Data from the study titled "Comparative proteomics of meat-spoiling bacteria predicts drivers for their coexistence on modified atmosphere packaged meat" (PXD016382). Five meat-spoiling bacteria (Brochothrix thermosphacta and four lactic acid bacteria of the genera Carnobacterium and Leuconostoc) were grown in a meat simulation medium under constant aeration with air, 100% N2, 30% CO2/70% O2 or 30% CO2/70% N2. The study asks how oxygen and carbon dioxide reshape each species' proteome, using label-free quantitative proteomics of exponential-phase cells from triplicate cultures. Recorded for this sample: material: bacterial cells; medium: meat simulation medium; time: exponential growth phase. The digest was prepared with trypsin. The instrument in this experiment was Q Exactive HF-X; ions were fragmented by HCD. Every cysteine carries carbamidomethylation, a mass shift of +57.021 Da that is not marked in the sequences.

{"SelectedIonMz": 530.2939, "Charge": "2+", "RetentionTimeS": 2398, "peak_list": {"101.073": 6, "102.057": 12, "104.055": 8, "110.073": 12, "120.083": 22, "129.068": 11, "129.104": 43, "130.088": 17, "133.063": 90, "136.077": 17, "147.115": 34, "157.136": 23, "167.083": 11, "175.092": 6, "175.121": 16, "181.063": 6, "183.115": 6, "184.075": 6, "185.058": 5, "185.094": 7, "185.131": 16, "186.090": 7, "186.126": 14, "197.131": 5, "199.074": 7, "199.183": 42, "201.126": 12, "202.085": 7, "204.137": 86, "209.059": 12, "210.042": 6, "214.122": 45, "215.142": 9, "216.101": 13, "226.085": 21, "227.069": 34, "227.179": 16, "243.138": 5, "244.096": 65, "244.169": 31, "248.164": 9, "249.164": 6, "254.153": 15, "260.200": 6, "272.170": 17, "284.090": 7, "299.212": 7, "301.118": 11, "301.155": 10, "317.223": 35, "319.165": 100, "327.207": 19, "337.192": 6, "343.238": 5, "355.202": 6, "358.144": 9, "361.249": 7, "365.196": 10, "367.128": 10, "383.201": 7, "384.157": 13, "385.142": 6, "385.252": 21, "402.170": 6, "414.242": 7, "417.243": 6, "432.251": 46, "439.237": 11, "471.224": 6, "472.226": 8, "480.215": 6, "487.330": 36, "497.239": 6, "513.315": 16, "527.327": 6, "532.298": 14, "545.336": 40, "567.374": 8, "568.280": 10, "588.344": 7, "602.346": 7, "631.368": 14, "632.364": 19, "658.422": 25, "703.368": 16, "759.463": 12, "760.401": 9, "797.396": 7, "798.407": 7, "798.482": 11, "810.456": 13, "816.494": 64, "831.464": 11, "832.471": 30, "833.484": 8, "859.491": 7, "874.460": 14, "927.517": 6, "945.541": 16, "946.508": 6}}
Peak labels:
- 147.12: y1+
- 204.14: y2+
- 319.17: y3+
- 432.25: y4+
- 545.34: y5+
- 658.42: y6+
- 816.49: y8+
- 244.10: b2+
- 301.12: b3+
- 402.17: b4+
- 129.10: y1-H2O+
- 130.09: y1-NH3+
- 186.13: y2-H2O+
- 301.16: y3-H2O+
- 414.24: y4-H2O+
- 798.48: y8-H2O+
- 226.09: b2-H2O+
- 227.07: b2-NH3+
- 284.09: b3-NH3+
- 384.16: b4-H2O+
- 385.14: b4-NH3+
- 497.24: b5-H2O+
- 216.10: a2+
- 385.25: int. GTIL
- 101.07: imm. Q
Peptide call: DQGTILIN[Deamidated]GK (confidence 0.99)
Chemical formula: C45H78N12O17 | Precursor mass error: +11.7 ppm | Backbone bonds with an ion: 8 of 9 | Protein: Sugar ABC transporter ATP-binding protein (RAK27_09705, A0AAW9JWE7) | Residues: 55-64 | Taxon: Carnobacterium maltaromaticum | Measured neutral mass: 1058.573 Da